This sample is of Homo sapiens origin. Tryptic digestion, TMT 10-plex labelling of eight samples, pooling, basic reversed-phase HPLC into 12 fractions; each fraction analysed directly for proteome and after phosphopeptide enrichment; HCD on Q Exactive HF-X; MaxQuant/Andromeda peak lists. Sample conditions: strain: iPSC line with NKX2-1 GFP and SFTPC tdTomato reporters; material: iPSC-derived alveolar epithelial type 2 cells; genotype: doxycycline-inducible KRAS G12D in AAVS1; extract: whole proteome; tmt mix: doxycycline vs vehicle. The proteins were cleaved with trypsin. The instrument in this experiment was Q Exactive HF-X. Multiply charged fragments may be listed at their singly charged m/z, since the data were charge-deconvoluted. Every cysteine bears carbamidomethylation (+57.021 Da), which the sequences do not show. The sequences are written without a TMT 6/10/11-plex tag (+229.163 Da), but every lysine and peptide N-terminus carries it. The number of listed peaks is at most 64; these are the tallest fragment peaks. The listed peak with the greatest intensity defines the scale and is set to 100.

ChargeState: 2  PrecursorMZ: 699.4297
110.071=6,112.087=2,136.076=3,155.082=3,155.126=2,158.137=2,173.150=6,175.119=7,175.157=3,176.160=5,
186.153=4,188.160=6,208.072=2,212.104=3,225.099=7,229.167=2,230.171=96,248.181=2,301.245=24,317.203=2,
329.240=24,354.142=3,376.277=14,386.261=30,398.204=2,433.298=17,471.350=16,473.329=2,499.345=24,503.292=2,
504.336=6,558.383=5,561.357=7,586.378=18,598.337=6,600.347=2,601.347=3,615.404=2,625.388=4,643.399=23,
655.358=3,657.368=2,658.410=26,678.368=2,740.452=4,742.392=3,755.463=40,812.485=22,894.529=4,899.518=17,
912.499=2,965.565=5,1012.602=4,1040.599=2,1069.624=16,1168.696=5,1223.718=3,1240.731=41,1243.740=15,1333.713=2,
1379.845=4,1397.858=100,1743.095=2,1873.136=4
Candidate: VGLSGPPGAGK (confidence 0.99)
PTMs: only the fixed ones
Molecular formula: C57[13C]8H110N14[15N]2O17
Calculated mass: 1396.8444 Da
Mass error: +0.3 ppm
Intensity explained: 76%
Bond coverage: 10 of 10
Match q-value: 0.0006
Protein match: Methylmalonic aciduria type A protein, mitochondrial (MMAA, Q8IVH4)
Precursor neutral mass: 1396.845 Da
Order not shown by the fragments: none
Peak identities: prec at 1397.858, tag ion at 230.171, y(6) at 755.463, b(2) at 386.261, y(5) at 658.410, a(1) at 301.245, b(1) at 329.240, b(3) at 499.345, b(5) at 643.399, y(7) at 812.485, b(4) at 586.378, y(2) at 433.298, y(8) at 899.518, a(3) at 471.350, y(10) at 1069.624, y(1) at 376.277, y(4) at 561.357, y(3) at 504.336, b(9) at 965.565, a(4) at 558.383, b(8) at 894.529, y(9) at 1012.602, b(6) at 740.452, b(5)-H2O at 625.388, internal GP at 155.082, a(5) at 615.404